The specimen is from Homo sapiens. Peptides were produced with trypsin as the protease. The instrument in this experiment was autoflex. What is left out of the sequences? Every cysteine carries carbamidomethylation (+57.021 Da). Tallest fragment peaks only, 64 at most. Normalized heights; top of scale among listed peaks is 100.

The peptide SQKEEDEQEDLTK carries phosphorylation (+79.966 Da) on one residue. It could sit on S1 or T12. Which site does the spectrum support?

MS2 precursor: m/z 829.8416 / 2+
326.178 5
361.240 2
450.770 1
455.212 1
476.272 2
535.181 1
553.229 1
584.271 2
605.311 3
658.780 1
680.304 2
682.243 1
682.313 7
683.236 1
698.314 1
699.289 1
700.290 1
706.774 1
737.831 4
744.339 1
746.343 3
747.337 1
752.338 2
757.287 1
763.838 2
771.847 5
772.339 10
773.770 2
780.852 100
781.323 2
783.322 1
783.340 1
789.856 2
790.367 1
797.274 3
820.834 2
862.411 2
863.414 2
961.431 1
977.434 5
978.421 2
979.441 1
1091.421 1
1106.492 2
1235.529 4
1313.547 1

Putting the modification on S1 matches y11^2 at 682.313, y8 at 977.434 and y10 at 1235.529; putting it on T12 does not. site: S1 | peptide: S[Phospho]QKEEDEQEDLTK.

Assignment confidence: 0.99
Fragment annotation:
326.178 b3-98
361.240 y3
476.272 y4
535.181 b4-18
584.271 b5-98
605.311 y5
682.243 b5
682.313 y11^2
699.289 b6-98
737.831 y12-17^2
746.343 y12^2
780.852 precursor-98^2
797.274 b6
820.834 precursor-18^2
862.411 y7
863.414 y7 isotope
977.434 y8
1106.492 y9
1235.529 y10
1313.547 b11-98